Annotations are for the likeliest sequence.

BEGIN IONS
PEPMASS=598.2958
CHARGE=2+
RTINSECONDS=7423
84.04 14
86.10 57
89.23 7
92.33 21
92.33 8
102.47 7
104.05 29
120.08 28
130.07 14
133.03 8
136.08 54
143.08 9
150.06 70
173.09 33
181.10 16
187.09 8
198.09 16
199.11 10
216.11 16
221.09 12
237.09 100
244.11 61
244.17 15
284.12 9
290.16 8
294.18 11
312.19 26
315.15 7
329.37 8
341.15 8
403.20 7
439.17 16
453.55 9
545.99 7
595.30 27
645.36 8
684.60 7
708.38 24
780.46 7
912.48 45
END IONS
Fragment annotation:
86.10: imm. L/I
104.05: imm. M
136.08: imm. Y
150.06: y1
181.10: internal PT-H2O
199.11: internal PT
216.11: a2
221.09: internal GY
237.09: y2
244.11: b2
294.18: internal PTL-H2O
312.19: internal PTL
315.15: b3
439.17: y4-H2O
645.36: internal PTLIGY
Rank 1: GWAPTLIGYSM, probability 0.55

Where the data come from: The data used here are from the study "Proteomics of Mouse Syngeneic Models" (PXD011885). The sample under study is from Mus musculus. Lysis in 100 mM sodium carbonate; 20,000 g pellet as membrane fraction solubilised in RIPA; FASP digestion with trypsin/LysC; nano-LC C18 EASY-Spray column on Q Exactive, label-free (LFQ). The sample: strain: 4T1; tumor type: breast cancer; extract: membrane-enriched fraction. Enzyme used for proteolysis: trypsin. The instrument in this experiment was Q Exactive; ions were fragmented by HCD.